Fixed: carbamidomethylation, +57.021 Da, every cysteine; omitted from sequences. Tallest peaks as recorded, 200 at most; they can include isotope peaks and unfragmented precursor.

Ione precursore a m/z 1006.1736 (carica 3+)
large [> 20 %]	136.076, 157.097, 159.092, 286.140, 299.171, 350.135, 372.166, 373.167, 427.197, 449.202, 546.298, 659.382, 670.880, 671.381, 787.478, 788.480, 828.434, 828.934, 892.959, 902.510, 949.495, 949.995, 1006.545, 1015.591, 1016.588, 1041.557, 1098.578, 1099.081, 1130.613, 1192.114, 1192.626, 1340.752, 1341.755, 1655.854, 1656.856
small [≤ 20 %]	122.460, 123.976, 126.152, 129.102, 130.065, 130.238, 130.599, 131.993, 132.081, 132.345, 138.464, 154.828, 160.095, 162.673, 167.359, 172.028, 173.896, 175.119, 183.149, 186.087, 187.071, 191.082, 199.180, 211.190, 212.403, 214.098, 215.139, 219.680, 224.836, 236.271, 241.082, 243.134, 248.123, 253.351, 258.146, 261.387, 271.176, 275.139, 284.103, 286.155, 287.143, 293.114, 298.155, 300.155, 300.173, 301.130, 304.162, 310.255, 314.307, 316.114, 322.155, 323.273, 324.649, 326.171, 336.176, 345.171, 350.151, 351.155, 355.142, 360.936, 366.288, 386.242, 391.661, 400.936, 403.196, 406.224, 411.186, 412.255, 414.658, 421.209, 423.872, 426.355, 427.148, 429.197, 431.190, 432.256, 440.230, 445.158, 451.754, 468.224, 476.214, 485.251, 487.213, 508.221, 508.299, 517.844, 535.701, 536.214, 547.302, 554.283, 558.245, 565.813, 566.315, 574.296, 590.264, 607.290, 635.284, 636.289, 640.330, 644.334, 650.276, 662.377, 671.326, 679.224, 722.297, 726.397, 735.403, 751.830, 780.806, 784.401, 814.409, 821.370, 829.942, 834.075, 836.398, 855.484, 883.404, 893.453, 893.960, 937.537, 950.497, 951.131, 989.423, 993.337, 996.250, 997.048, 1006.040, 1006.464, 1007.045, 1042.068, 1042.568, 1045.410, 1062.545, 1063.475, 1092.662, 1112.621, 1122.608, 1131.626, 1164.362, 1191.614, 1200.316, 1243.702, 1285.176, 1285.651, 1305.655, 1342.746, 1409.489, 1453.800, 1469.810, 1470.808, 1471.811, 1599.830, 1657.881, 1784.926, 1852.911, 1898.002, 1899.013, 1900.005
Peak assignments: y(1) +R (175.119), y(2) +E (304.162), y(3) +K (432.256), y(4) +N (546.298), y(5) +I (659.382), y(6) +K (787.478), y(7) +D (902.510), y(7)++ (451.754), y(8) +I (1015.591), y(8)++ (508.299), y(9) +D (1130.613), y(9)++ (565.813), y(10) +I (1243.702), y(11) +P (1340.752), y(11)++ (670.880), y(12) +E (1469.810), y(12)++ (735.403), y(14) +GE (1655.854), y(14)++ (828.434), y(15) +E (1784.926), y(15)++ (892.959), y(16) +L (1898.002), y(16)++ (949.495), y(18)++ +AI (1041.557), y(19)++ +N (1098.578), y(20)++ +W (1191.614), b(2) +VG (157.097), b(3) +E (286.140), b(4) +Y (449.202), b(5) +W (635.284), b(6) +W (821.370), y(2)-H2O (286.155), y(9)-H2O (1112.621), y(11)-NH3++ (662.377), y(12)-H2O++ (726.397), b(4)-H2O (431.190), b(8)-NH3 (989.423), a(2) (129.102), a(3) (258.146), a(4) (421.209), a(5) (607.290), int NA (186.087), int GE (187.071), int LE-CO (215.139), int LE (243.134), int EY (293.114), int NAI (299.171), int LEG (300.155), int WN (301.130), int EGE (316.114), int YW-CO (322.155), int PID (326.171), int WW-CO (345.171), int GEY (350.135), int YW (350.151), int WNA (372.166), int WW (373.167), int NAIL (412.255), int LEGE (429.197), int EGEE (445.158), int WNAI (485.251), int GEYW (536.214), int PIDID (554.283), int WWNA (558.245), int YWWN (650.276), immonium Y (136.076), immonium W (159.092), immonium W 13C (160.095), b(3) 13C (287.143), int NAI 13C (300.173), int YW 13C (351.155), y(4) 13C (547.302), y(9)++ 13C (566.315), b(5) 13C (636.289), y(11)++ 13C (671.381), y(6) 13C (788.480), y(14)++ 13C (828.934), y(15)++ 13C (893.453), y(15)++ 13C2 (893.960), y(16)++ 13C (949.995), y(16)++ 13C2 (950.497), y(8) 13C (1016.588), y(18)++ 13C (1042.068), y(18)++ 13C2 (1042.568), y(19)++ 13C (1099.081), y(9) 13C (1131.626), y(20)++ 13C (1192.114), y(11) 13C (1341.755), y(12) 13C (1470.808), y(12) 13C2 (1471.811), y(14) 13C (1656.856), y(16) 13C (1899.013), y(16) 13C2 (1900.005)
Call: VGEYWWNAILEGEEPIDIDKINKER [99%]
Mods: none | Taxon: Homo sapiens | Observed mass: 3015.499 Da

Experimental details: Taxon: Homo sapiens. Sample details: clinical group: histologically normal; time: fetal; material: ovary; extract: basic reversed-phase peptide fractionation; method: basic reversed-phase fractionation, LTQ Orbitrap Elite; fraction: 15. The protein sample was treated with trypsin for digestion. Peptides were fragmented with HCD.